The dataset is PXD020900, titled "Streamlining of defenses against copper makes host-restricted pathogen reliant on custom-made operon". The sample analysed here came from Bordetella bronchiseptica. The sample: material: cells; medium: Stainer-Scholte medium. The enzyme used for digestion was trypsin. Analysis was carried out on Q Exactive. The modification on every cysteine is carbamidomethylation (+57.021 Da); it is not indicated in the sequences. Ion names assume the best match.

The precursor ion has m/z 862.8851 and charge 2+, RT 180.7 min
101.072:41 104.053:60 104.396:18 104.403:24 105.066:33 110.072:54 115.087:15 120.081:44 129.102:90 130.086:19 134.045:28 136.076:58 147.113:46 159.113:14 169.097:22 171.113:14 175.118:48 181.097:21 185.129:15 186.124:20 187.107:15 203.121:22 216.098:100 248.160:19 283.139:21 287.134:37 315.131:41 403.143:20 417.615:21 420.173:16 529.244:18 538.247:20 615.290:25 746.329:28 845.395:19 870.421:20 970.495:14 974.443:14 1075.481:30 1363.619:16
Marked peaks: 101.072 imm Q, 104.053 imm M, 134.045 y1, 283.139 b3-NH3, 287.134 int SQA, 315.131 y3-H2O, 403.143 y4-NH3, 420.173 y4, 529.244 b9-H2O 2+, 538.247 b9 2+, 615.290 b5, 746.329 b6, 845.395 b7, 974.443 b8, 1075.481 b9
Proposed sequence: NGKWEMVETMVSQAN(deam)
Confidence in the match: fairly confident
Not ruled out: NGKWEMVETMVSQ(deam)AN (doubtful)
The peaks do not settle the modification site.
Modified residues: deamidation on N15
Formula: C72H113N19O26S2
Monoisotopic mass: 1723.7546 Da
Precursor error: +0.6 ppm
Share of listed intensity explained: 35%
Backbone bonds with an ion: 7 of 14